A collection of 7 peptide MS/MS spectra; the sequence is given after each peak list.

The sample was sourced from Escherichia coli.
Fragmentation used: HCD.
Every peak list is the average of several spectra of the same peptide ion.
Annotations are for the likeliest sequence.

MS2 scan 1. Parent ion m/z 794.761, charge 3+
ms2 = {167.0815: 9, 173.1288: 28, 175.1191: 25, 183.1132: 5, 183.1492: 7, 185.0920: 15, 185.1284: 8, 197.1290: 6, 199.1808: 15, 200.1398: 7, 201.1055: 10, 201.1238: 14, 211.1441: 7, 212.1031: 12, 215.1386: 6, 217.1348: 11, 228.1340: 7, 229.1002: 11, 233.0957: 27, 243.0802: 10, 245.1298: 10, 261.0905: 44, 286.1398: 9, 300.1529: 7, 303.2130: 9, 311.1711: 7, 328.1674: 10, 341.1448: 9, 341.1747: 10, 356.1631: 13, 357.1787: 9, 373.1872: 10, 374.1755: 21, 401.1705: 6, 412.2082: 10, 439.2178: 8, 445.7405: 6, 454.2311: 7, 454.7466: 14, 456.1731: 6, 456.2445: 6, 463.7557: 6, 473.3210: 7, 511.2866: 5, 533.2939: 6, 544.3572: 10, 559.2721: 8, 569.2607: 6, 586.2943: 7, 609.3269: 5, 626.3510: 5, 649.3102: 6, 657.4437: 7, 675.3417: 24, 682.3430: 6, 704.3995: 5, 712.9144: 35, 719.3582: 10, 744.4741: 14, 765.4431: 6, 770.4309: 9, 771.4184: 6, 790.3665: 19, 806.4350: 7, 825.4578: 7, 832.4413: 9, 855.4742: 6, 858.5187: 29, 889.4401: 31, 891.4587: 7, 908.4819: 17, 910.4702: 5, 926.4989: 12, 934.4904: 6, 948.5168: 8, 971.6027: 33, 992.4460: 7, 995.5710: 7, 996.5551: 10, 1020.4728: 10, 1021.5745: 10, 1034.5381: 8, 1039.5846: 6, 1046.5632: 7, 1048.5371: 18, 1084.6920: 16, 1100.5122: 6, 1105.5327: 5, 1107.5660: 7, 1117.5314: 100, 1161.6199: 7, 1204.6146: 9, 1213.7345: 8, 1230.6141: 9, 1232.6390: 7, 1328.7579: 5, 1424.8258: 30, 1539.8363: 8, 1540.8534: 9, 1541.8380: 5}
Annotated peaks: y1 (175.1191), y6 (675.3417), y7 (790.3665), y8 (889.4401), y9 (1020.4728), y10 (1117.5314), y10++ (559.2721), y11 (1230.6141), b2 (228.1340), b4 (456.2445), b6 (626.3510), b8 (825.4578), b9 (926.4989), b10 (1039.5846), y10-NH3 (1100.5122), y14-H2O (1539.8363), b4-NH3 (439.2178), b6-NH3 (609.3269), b9-H2O (908.4819), b10-H2O (1021.5745), a2 (200.1398), int(DIG) (286.1398), int(PMV) (328.1674), int(DIGA) (357.1787), y14-H2O isotope (1540.8534), y14-H2O 2nd isotope (1541.8380)
Rank 1: QVLDIGAQTLLIPMVDTAEQAR (very high, 99%)
Modifications: none | Theoretical neutral mass: 2381.2624 Da | Backbone bonds with an ion: 13 of 21

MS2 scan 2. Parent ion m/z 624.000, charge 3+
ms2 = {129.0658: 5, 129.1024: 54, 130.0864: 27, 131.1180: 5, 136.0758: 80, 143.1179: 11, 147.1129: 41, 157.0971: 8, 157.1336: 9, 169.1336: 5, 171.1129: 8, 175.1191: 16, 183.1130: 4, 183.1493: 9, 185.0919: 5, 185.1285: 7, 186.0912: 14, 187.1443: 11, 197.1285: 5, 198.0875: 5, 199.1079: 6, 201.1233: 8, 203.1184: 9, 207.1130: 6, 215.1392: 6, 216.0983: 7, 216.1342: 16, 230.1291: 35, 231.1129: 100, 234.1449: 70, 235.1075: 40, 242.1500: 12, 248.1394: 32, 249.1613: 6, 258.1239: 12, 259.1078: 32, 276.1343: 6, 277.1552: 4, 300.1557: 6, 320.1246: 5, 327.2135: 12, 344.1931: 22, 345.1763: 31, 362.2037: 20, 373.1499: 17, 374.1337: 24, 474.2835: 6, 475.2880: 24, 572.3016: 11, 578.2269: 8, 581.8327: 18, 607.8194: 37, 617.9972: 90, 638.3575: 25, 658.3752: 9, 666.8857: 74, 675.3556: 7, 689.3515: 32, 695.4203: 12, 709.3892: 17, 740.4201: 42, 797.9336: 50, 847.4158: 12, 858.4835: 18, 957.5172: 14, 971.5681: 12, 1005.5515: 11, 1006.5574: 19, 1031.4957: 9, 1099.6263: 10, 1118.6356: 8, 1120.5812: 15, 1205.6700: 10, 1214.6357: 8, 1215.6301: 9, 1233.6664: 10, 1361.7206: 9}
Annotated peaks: y1 (147.1129), y2 (234.1449), y3 (362.2037), y4 (475.2880), y5 (638.3575), y6 (709.3892), y9 (1006.5574), y10++ (581.8327), y12++ (666.8857), y13++ (740.4201), y14++ (797.9336), b2 (276.1343), y1-H2O (129.1024), y1-NH3 (130.0864), y2-H2O (216.1342), y3-H2O (344.1931), y3-NH3 (345.1763), y12-NH3++ (658.3752), b2-H2O (258.1239), b2-NH3 (259.1078), b3-H2O (373.1499), b3-NH3 (374.1337), b5-NH3 (578.2269), b7-NH3 (847.4158), b9-NH3 (1031.4957), b10-H2O++ (572.3016), b11-H2O (1214.6357), b11-H2O++ (607.8194), b12-H2O++ (689.3515), a2 (248.1394), prec-H2O+++ (617.9972), int(GL-CO) (143.1179), int(PS-CO) (157.0971), int(LA-CO) (157.1336), int(GL) (171.1129), int(SL-H2O) (183.1130), int(PS) (185.0919), int(LA) (185.1285), int(QS-H2O) (198.0875), int(SL) (201.1233), int(AY-CO) (207.1130), int(QS) (216.0983), int(AY) (235.1075), int(LQ) (242.1500), int(YL-CO) (249.1613), int(YL) (277.1552), int(DFG) (320.1246), int(GLR) (327.2135), int(FGLR) (474.2835), immonium Y (136.0758), b11-H2O isotope (1215.6301)
Rank 1: QFDFGLRPSLAYLQSK (very high, 99%)
Modifications: none | Theoretical neutral mass: 1868.9785 Da | Backbone bonds with an ion: 11 of 15

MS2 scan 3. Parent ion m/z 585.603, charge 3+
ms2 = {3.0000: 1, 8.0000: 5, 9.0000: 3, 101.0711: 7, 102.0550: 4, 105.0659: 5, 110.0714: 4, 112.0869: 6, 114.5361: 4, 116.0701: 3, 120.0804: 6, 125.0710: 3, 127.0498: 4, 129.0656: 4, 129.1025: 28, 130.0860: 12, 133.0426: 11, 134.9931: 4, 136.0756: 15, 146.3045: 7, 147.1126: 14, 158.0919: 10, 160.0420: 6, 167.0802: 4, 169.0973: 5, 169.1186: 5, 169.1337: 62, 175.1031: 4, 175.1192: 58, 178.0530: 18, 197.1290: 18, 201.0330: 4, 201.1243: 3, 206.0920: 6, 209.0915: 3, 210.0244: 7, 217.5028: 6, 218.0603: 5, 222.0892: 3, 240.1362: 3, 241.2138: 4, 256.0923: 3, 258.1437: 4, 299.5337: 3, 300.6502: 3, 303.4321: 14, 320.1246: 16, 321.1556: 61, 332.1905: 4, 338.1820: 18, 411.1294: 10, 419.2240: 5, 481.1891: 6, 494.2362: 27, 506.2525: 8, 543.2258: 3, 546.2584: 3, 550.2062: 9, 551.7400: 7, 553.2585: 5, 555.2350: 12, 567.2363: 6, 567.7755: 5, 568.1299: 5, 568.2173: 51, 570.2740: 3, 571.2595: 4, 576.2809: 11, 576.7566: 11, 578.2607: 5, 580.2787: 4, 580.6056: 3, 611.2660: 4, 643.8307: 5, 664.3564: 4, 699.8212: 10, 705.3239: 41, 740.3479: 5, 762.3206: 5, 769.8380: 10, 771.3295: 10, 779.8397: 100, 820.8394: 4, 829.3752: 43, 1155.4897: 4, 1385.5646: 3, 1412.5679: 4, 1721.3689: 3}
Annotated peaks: y1 (147.1126), y3 (332.1905), y4 (419.2240), y5 (506.2525), y7 (740.3479), y11 (1155.4897), y11++ (578.2607), y13++ (699.8212), y14++ (779.8397), y15++ (829.3752), y15+++ (553.2585), b2 (197.1290), b5++ (300.6502), b10++ (551.7400), y1-H2O (129.1025), y1-NH3 (130.0860), y2-NH3 (258.1437), y14-NH3++ (771.3295), b10-NH3++ (543.2258), a2 (169.1337), immonium Q (101.0711), immonium R-NH3 (112.0869), immonium F (120.0804), immonium C(cam) (133.0426)
Rank 1: PVC(cam)SRPASC(cam)SFSSGQK (very high, 99%)
Modifications: carbamidomethylation on C3 and carbamidomethylation on C9 | Theoretical neutral mass: 1753.7876 Da | Backbone bonds with an ion: 10 of 15

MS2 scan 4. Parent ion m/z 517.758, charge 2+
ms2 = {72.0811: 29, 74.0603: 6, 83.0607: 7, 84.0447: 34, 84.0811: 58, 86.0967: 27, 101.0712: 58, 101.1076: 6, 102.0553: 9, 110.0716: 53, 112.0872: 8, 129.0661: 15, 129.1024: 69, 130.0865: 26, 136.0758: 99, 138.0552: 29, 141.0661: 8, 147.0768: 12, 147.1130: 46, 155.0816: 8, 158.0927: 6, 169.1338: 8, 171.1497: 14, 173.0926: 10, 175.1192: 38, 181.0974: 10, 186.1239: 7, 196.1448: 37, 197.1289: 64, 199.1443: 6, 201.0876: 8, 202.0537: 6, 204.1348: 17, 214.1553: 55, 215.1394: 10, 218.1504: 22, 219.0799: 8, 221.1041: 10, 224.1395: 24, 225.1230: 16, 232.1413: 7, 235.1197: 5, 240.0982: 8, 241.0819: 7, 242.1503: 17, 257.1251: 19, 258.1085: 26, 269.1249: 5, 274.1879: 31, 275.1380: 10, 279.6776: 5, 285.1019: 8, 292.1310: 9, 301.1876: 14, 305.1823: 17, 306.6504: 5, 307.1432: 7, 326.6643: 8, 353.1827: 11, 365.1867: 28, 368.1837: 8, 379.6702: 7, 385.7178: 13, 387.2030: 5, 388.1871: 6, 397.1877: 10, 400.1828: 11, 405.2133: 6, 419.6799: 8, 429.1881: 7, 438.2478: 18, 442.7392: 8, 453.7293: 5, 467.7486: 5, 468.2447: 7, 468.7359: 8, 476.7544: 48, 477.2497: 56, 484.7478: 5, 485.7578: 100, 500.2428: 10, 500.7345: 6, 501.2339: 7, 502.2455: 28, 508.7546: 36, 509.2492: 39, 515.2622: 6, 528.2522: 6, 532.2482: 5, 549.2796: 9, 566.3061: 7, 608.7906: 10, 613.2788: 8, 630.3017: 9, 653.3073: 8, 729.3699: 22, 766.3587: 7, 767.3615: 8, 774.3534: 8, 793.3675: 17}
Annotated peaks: y1 (147.1130), y2 (218.1504), y3 (365.1867), y4 (502.2455), y5 (630.3017), y6 (793.3675), y6++ (397.1877), y7++ (453.7293), b2 (242.1503), b3 (405.2133), y1-H2O (129.1024), y1-NH3 (130.0865), y3-CH4SO (301.1876), y4-CH4SO (438.2478), y5-CH4SO (566.3061), y5-NH3 (613.2788), y5-NH3++ (307.1432), y6-CH4SO (729.3699), b2-H2O (224.1395), b2-NH3 (225.1230), b3-H2O (387.2030), b3-NH3 (388.1871), b4-H2O (515.2622), b5-NH3 (653.3073), b5-H2O++ (326.6643), b6-H2O++ (400.1828), a1 (101.0712), a2 (214.1553), prec-CH4SO++ (485.7578), prec-H2O++ (508.7546), prec-NH3++ (509.2492), int(YQH) (429.1881), immonium Q-NH3 (84.0447), immonium K-NH3 (84.0811), immonium L/I (86.0967), immonium K (101.1076), immonium H (110.0716), immonium Y (136.0758)
Rank 1: QLYQHM(ox)AK (very high, 99%)
Modifications: oxidation on M6 | Theoretical neutral mass: 1033.5015 Da | Backbone bonds with an ion: 7 of 7

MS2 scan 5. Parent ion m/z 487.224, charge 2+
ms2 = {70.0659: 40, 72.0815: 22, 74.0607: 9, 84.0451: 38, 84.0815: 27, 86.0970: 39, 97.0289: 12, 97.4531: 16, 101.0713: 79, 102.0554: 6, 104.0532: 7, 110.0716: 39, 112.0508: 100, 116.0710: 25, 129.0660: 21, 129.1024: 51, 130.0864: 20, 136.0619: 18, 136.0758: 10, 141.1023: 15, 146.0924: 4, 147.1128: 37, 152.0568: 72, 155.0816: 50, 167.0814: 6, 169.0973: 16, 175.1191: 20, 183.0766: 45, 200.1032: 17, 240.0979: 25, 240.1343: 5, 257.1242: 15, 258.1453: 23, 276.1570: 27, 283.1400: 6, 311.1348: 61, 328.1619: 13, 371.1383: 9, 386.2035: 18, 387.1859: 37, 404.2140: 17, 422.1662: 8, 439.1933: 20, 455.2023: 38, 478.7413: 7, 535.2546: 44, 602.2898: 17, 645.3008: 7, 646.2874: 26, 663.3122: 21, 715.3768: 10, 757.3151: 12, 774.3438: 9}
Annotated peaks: y1 (147.1128), y2 (276.1570), y3 (404.2140), y4 (535.2546), y5 (663.3122), b2 (183.0766), b3 (311.1348), b4 (439.1933), y1-H2O (129.1024), y1-NH3 (130.0864), y2-H2O (258.1453), y3-H2O (386.2035), y3-NH3 (387.1859), y5-H2O (645.3008), y5-NH3 (646.2874), y6-NH3 (774.3438), b4-NH3 (422.1662), a1 (84.0451), a2 (155.0816), a3 (283.1400), int(AQQ) (328.1619), immonium K-NH3 (84.0815), immonium Q (101.0713), immonium E (102.0554), immonium M (104.0532)
Rank 1: Q(pyro)AQQMQEK (very high, 99%)
Modifications: cyclisation to pyroglutamate on Q1 | Theoretical neutral mass: 972.4335 Da | Backbone bonds with an ion: 6 of 7

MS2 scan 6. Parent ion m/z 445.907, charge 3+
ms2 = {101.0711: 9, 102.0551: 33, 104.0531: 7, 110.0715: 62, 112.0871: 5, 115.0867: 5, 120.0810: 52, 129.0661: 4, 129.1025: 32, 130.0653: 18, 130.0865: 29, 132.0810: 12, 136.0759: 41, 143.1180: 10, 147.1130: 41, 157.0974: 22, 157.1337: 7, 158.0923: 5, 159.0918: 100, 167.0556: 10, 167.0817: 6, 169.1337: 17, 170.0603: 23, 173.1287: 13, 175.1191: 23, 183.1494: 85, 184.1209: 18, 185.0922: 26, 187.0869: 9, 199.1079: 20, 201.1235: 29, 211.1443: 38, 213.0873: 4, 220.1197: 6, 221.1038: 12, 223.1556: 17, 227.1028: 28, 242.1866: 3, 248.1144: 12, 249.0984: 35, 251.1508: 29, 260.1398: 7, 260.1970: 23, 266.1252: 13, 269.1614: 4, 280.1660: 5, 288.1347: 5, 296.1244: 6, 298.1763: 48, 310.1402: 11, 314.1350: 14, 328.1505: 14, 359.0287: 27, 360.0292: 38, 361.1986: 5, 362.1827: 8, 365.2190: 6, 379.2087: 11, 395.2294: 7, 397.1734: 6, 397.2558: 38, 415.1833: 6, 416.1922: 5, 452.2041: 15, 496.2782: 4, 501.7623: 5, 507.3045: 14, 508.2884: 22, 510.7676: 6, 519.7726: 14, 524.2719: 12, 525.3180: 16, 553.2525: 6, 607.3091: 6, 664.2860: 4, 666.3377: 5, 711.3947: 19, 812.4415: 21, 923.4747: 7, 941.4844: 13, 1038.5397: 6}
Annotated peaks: y1 (147.1130), y2 (260.1970), y3 (397.2558), y4 (525.3180), y5 (711.3947), y6 (812.4415), y7 (941.4844), y8 (1038.5397), y8++ (519.7726), b2 (211.1443), b3 (298.1763), b4 (395.2294), b5 (524.2719), y1-H2O (129.1025), y1-NH3 (130.0865), y2-H2O (242.1866), y4-H2O (507.3045), y4-NH3 (508.2884), y7-H2O (923.4747), y8-H2O++ (510.7676), b3-H2O (280.1660), b6-H2O (607.3091), a2 (183.1494), a5 (496.2782), int(SP-CO) (157.0974), int(SP-H2O) (167.0817), int(LS-CO) (173.1287), int(SP) (185.0922), int(PE-CO) (199.1079), int(LS) (201.1235), int(HL-CO) (223.1556), int(PE) (227.1028), int(HL) (251.1508), int(TW-CO) (260.1398), int(QH) (266.1252), int(TW) (288.1347), int(SPE-H2O) (296.1244), int(PET-H2O) (310.1402), int(SPE) (314.1350), int(PET) (328.1505), int(QHL) (379.2087), int(SPET) (415.1833), int(TWQ) (416.1922), int(WQH) (452.2041), int(TWQH) (553.2525), immonium Q (101.0711), immonium E (102.0551), immonium H (110.0715), immonium W (159.0918)
Rank 1: PLSPETWQHLK (very high, 99%)
Modifications: none | Theoretical neutral mass: 1334.6983 Da | Backbone bonds with an ion: 9 of 10

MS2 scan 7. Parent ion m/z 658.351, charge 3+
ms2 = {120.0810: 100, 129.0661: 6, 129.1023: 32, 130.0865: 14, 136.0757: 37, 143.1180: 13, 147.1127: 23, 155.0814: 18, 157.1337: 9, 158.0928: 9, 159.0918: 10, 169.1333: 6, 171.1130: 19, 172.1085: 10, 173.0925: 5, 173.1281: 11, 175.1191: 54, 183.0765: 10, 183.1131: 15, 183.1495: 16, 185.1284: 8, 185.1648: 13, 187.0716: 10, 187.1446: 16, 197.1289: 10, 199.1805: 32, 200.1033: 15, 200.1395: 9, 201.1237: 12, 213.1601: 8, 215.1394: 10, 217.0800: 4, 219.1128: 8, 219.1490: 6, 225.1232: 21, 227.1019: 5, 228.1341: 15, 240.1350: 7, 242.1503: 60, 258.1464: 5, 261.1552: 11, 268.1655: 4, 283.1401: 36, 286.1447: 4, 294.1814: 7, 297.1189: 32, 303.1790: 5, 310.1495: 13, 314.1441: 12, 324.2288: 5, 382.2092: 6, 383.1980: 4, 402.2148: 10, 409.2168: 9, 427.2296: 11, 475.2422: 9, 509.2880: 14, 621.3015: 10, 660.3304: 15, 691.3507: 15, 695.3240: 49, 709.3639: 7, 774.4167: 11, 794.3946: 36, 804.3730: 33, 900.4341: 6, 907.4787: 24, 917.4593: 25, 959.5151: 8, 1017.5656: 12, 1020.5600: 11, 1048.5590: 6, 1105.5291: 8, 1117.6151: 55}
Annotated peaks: y1 (175.1191), y3 (475.2422), y5 (695.3240), y6 (794.3946), y7 (907.4787), y8 (1020.5600), y9 (1117.6151), b2 (200.1033), b3 (314.1441), b4 (427.2296), b7 (709.3639), y1-NH3 (158.0928), b2-NH3 (183.0765), b3-NH3 (297.1189), b4-H2O (409.2168), b7-H2O (691.3507), b10-H2O (1048.5590), a2 (172.1085), int(PG) (155.0814), int(LV-CO) (185.1648), int(NL-CO) (200.1395), int(LV) (213.1601), int(NL) (228.1341), int(LPG) (268.1655), int(PGQ) (283.1401), int(PLL) (324.2288), int(NLPG) (382.2092), immonium F (120.0810), immonium Y (136.0757)
Rank 1: QANLPGQFPLLVGYYHR (very high, 99%)
Modifications: none | Theoretical neutral mass: 1972.0319 Da | Backbone bonds with an ion: 11 of 16